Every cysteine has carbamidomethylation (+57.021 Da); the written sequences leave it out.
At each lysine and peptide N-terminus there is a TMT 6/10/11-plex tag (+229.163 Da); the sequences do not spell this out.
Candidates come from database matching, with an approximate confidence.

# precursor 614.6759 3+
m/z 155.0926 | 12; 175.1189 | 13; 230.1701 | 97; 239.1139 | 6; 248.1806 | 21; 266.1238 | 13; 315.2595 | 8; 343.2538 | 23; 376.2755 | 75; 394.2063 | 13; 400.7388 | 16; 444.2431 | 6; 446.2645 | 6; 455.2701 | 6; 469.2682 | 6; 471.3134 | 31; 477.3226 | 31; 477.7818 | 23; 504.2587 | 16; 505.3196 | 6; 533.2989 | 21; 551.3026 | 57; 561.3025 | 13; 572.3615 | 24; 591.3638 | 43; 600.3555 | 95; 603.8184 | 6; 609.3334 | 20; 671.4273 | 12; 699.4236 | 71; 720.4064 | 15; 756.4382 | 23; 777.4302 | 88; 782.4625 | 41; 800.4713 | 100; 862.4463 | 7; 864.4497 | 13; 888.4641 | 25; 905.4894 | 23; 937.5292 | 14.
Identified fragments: 376.2755 -> y1 +K | 477.3226 -> y2 +T | 591.3638 -> y3 +N | 720.4064 -> y4 +E | 777.4302 -> y5 +G | 905.4894 -> y6 +Q | 343.2538 -> b1 +L | 471.3134 -> b2 +Q | 600.3555 -> b3 +E | 699.4236 -> b4 +V | 800.4713 -> b5 +T | 937.5292 -> b6 +H | 469.2682 -> b6²⁺ | 533.2989 -> b7²⁺ +Q | 888.4641 -> y6-NH3 | 444.2431 -> y6-H2O²⁺ | 782.4625 -> b5-H2O | 315.2595 -> a1 | 572.3615 -> a3 | 671.4273 -> a4 | 239.1139 -> internal TH | 266.1238 -> internal HQ | 230.1701 -> cleaved tag
Possible identities:
1. LQEVTHQGENTK, 99%
PTMs: only the fixed ones; Formula: C73[13C]8H134N20[15N]2O26; Backbone bonds with an ion: 11 of 11; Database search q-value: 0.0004; Source protein: Vacuolar protein sorting-associated protein 8 homolog (VPS8, Q8N3P4); Taxon: Homo sapiens; Measured neutral mass: 1841.006 Da

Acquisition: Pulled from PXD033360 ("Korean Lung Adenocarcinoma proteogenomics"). Organism of origin: Homo sapiens. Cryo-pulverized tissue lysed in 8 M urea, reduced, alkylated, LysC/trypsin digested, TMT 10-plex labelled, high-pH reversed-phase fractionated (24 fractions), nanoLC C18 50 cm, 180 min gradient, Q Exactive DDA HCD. Recorded for this sample: material: lung tissue; clinical group: never-smoker lung adenocarcinoma without EGFR or ALK alteration; extract: tryptic peptides, high-pH reversed-phase fraction, global proteome; fraction: 11. Digestion enzyme: trypsin. Spectra from Q Exactive, fragmentation method HCD.